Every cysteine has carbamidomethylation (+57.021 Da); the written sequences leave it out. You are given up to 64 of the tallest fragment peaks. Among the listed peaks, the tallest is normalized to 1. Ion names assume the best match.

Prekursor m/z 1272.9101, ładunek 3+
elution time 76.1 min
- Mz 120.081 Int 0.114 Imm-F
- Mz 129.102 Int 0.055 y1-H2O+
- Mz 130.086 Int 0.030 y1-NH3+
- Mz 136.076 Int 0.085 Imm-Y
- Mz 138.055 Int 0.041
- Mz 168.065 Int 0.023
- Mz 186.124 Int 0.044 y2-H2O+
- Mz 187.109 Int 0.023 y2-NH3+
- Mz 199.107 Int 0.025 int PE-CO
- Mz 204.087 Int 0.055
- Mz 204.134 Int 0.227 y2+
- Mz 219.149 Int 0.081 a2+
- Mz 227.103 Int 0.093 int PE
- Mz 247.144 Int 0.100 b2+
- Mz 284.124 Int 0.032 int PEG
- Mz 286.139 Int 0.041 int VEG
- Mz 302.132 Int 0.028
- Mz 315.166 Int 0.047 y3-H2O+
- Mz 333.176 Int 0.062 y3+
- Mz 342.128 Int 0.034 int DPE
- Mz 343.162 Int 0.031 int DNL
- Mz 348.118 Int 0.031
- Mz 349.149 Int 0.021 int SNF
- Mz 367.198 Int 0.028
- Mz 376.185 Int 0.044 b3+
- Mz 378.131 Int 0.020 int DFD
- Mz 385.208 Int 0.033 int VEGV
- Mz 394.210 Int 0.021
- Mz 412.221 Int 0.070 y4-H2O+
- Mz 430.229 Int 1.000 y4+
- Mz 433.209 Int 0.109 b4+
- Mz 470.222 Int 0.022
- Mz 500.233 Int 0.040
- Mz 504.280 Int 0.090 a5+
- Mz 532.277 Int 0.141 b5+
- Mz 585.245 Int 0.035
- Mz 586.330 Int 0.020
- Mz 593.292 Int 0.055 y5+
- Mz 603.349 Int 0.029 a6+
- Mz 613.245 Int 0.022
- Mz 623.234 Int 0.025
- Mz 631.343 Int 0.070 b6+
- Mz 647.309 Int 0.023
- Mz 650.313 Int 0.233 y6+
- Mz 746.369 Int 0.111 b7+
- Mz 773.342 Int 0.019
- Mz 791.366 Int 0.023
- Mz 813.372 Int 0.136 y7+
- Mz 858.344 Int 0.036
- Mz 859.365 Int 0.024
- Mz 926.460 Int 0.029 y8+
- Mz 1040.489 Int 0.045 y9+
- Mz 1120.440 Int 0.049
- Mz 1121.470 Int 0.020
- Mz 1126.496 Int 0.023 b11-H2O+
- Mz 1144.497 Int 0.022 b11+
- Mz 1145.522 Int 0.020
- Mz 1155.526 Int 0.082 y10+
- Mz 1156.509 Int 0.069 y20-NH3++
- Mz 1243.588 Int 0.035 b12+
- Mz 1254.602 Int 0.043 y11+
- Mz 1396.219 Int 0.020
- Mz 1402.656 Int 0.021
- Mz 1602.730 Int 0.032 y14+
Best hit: FVEGVVDPEDGVSGTDFDYSVSNFVDNLYGYPEGK
How sure: confident
Modified residues: none
Precursor mass error: +2.1 ppm
Bonds covered: 19 of 34
Precursor neutral mass: 3815.708 Da
Order not shown by the fragments: F1-V2, P8-G11, S13-V21, S22-F24, G34-K35

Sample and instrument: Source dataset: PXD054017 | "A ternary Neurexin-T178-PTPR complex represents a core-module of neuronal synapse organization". The study covers Mus musculus and Rattus norvegicus. Protease used: trypsin.